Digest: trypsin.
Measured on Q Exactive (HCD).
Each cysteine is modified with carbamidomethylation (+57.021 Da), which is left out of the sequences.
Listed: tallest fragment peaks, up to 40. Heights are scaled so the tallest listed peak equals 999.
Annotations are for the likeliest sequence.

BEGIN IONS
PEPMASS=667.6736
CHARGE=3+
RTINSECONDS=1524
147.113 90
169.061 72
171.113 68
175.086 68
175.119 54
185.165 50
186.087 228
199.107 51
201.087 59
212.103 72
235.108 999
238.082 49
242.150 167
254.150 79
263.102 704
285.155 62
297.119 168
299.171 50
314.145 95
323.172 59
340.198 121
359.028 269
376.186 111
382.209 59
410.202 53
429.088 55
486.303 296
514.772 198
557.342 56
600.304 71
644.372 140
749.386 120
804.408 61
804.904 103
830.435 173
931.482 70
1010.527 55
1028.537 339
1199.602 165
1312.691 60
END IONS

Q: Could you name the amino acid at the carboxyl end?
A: Lysine, K.

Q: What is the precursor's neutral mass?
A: Using (m/z − 1.00728) × 3, the mass is 1999.999 Da.

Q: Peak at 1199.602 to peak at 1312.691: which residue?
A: With a residue mass of 113.084, leucine or isoleucine (L/I) matches the gap of 113.089.

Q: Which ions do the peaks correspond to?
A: a2+ 235.108 | b2+ 263.102 | y10+ 1028.537 | y4+ 486.303 | internal QG 186.087 | y10++ 514.772 | y8+ 830.435 | internal LQ 242.150 | y12+ 1199.602 | y6+ 644.372 | internal PNK 340.198 | y15++ 749.386 | b3+ 376.186 | y16-NH3++ 804.904 | internal QGQ 314.145 | y1+ 147.113 | internal NP 212.103 | y12++ 600.304 | y9+ 931.482 | internal IG 171.113 | internal IGN 285.155 | y16-H2O++ 804.408 | y13+ 1312.691 | internal IGNP 382.209 | y5+ 557.342 | y10-H2O+ 1010.527 | internal PT 199.107 | internal LQG 299.171

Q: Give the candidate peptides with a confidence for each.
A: DFLQGQIGNPTGESAPNKK
Confidence: very high

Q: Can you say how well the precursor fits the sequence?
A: Since the calculated m/z is 667.6727, the error works out to +1.3 ppm.

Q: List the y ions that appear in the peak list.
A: y1, y4, y5, y6, y8, y9, y10, y12, y13 and y15.